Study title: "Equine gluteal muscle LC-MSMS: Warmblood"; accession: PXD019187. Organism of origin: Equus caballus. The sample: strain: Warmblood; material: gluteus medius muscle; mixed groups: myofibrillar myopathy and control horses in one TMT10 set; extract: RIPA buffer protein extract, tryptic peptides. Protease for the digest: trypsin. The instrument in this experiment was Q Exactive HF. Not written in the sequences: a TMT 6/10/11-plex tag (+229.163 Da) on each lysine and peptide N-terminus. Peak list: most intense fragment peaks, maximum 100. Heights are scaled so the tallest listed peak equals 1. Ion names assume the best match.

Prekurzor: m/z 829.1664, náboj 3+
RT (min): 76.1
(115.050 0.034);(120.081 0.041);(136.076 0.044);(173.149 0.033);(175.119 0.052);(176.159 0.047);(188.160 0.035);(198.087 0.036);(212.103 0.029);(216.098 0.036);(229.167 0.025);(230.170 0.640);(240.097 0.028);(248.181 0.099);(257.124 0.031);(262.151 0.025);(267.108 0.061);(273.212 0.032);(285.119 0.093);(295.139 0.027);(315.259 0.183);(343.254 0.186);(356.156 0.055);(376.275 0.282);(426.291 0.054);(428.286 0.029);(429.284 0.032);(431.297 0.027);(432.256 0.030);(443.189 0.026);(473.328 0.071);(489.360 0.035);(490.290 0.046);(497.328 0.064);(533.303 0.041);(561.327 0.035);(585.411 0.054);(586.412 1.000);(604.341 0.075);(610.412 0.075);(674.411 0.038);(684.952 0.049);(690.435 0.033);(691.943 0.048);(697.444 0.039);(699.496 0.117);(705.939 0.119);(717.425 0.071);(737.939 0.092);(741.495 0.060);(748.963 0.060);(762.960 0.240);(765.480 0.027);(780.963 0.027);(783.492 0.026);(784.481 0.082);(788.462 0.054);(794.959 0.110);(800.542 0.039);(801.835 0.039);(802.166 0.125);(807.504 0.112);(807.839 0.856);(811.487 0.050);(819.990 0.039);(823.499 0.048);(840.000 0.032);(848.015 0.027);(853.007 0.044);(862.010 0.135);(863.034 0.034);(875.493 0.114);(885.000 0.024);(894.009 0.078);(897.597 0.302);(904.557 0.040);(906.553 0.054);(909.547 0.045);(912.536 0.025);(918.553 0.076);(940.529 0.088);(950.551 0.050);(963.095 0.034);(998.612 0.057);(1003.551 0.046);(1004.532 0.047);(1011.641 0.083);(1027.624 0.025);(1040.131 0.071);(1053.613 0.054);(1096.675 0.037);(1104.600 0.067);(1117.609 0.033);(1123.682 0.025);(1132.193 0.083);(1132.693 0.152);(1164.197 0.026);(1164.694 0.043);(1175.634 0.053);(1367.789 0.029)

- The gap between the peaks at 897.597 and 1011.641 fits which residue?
  Between the peaks lies a gap of 114.044, matching asparagine (N), for which the residue mass is 114.043.

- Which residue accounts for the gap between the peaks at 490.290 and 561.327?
  The gap amounts to 71.037; the matching residue is alanine (A) at residue mass 71.037.

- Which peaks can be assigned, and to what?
  whole tag at 230.170 | a1+ at 315.259 | b1+ at 343.254 | y1+ at 376.275 | b2-CH4SO+ at 426.291 | y2+ at 489.360 | b2+ at 490.290 | b3-CH4SO+ at 497.328 | b3+ at 561.327 | y3+ at 586.412 | b4-CH4SO+ at 610.412 | b4+ at 674.411 | y8++ at 684.952 | b5-CH4SO+ at 697.444 | y4+ at 699.496 | b9++ at 737.939 | y9++ at 741.495 | b10++ at 794.959 | y5+ at 800.542 | precursor-CH4SO+++ at 807.839 | b6-CH4SO+ at 811.487 | precursor-NH3+++ at 823.499 | y11++ at 863.034 | b6+ at 875.493 | b12-H2O++ at 885.000 | b12++ at 894.009 | y6+ at 897.597 | y12++ at 906.553 | b7-CH4SO+ at 940.529 | b13++ at 950.551 | y13++ at 963.095 | y14++ at 998.612 | b7+ at 1004.532 | y7+ at 1011.641 | b8-CH4SO+ at 1053.613 | b8+ at 1117.609

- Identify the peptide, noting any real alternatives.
  LM(+15.99)ALSNEIKNPTIPLK
How sure: 99%

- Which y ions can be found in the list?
  y1, y2, y3, y4, y5, y6, y7, y8, y9, y11, y12, y13 and y14.